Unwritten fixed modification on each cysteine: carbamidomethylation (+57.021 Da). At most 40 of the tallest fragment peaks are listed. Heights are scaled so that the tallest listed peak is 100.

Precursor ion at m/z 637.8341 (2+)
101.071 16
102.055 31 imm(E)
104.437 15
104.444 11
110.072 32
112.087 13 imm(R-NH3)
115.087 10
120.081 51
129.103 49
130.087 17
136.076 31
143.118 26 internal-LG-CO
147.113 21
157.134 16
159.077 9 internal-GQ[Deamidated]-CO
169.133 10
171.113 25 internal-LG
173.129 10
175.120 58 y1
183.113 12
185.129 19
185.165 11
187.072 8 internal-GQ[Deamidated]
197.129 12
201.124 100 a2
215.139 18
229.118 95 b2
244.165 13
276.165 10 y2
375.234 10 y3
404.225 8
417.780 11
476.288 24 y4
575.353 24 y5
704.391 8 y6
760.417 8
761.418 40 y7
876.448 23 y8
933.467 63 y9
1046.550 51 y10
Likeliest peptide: VELGDGQ[Deamidated]VTVTR, 99%
Modifications: deamidation on Q7; Formula: C53H91N15O21; Calculated mass: 1273.6514 Da; Bonds covered: 10 of 11; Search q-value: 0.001; Observed mass: 1273.654 Da

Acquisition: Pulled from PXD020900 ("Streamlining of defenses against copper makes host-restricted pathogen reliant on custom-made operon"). Sampled organism(s): Bordetella bronchiseptica. The proteins underwent trypsin digestion. Note that the instrument was Q Exactive.